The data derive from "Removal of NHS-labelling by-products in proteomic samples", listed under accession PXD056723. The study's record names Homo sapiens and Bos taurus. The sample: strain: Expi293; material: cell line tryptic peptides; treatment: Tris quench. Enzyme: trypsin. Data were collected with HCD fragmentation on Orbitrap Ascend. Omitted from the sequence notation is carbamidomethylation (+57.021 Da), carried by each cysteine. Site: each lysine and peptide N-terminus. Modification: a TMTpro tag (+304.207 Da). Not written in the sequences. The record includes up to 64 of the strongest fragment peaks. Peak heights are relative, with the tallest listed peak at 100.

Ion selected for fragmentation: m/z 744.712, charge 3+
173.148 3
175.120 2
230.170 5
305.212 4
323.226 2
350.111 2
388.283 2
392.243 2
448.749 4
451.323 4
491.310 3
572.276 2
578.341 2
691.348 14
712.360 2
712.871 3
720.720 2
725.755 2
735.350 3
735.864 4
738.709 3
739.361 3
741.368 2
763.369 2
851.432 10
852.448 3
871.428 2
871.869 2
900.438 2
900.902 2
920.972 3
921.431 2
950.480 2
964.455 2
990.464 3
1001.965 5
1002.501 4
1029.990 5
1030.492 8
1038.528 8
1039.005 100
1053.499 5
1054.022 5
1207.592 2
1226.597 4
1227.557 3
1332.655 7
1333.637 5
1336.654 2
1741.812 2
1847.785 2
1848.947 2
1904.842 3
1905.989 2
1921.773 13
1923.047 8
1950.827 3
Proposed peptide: SVSGTDVQEECREK, near certain
Modifications: only the fixed ones; Molecular formula: C79[13C]14H156N22[15N]4O34S; Calculated monoisotopic mass: 2231.1349 Da; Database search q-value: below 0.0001; Source protein: Nuclear autoantigenic sperm protein (NASP, P49321); Neutral mass: 2231.114 Da
Fragment ions: y8²⁺ = 691.35 | b6 = 851.43 | whole tag = 305.21 | y4²⁺ = 448.75 | y1 = 451.32 | parent-H2O³⁺ = 738.71 | b2 = 491.31 | y13²⁺ = 920.97 | b1 = 392.24 | b10 = 1336.65 | b9 = 1207.59 | y12²⁺ = 871.43 | y12 = 1741.81 | b3 = 578.34